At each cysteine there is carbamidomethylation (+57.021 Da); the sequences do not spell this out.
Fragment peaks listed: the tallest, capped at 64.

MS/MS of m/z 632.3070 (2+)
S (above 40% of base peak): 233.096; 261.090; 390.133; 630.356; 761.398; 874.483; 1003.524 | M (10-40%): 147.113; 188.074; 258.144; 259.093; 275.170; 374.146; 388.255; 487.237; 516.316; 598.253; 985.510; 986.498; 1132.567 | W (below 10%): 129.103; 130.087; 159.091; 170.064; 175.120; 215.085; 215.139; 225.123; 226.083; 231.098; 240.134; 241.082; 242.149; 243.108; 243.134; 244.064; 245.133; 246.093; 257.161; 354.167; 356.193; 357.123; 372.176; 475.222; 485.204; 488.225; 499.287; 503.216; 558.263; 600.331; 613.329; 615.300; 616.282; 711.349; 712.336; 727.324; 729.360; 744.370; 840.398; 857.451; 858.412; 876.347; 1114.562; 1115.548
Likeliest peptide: MEELMNQLQK
Assignment confidence: 0.99
Formula: C52H90N14O18S2 | Error: -0.4 ppm | Explained intensity: 88% | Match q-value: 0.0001 | From protein: Phosducin-like protein (LOC113507826, A0A7E5X070)
Peak labels: {"147.113": "y(1) +K", "275.170": "y(2) +Q", "388.255": "y(3) +L", "516.316": "y(4) +Q", "630.356": "y(5) +N", "761.398": "y(6) +M", "874.483": "y(7) +L", "1003.524": "y(8) +E", "1132.567": "y(9) +E", "261.090": "b(2) +ME", "390.133": "b(3) +E", "503.216": "b(4) +L", "129.103": "y(1)-H2O", "130.087": "y(1)-NH3", "257.161": "y(2)-H2O", "258.144": "y(2)-NH3", "499.287": "y(4)-NH3", "613.329": "y(5)-NH3", "744.370": "y(6)-NH3", "857.451": "y(7)-NH3", "985.510": "y(8)-H2O", "986.498": "y(8)-NH3", "1114.562": "y(9)-H2O", "1115.548": "y(9)-NH3", "485.204": "b(4)-H2O", "233.096": "a(2)", "475.222": "a(4)", "215.139": "int EL-CO", "225.123": "int EL-H2O", "231.098": "int EE-CO", "241.082": "int EE-H2O", "242.149": "int QL", "243.108": "int NQ", "243.134": "int EL", "245.133": "int LM", "246.093": "int MN", "259.093": "int EE", "354.167": "int EEL-H2O", "356.193": "int NQL", "372.176": "int EEL", "487.237": "int LMNQ"}

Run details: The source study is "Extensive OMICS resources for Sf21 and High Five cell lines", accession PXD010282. Species in the dataset: Spodoptera frugiperda and Trichoplusia ni. The sample: strain: High Five; material: cells; extract: tryptic peptides, high pH reversed-phase prefractionated; method: MaxQuant Andromeda peak list, HCD FTMS. The protease used was trypsin. Fragments with a clear isotope pattern were recalculated as singly charged ions.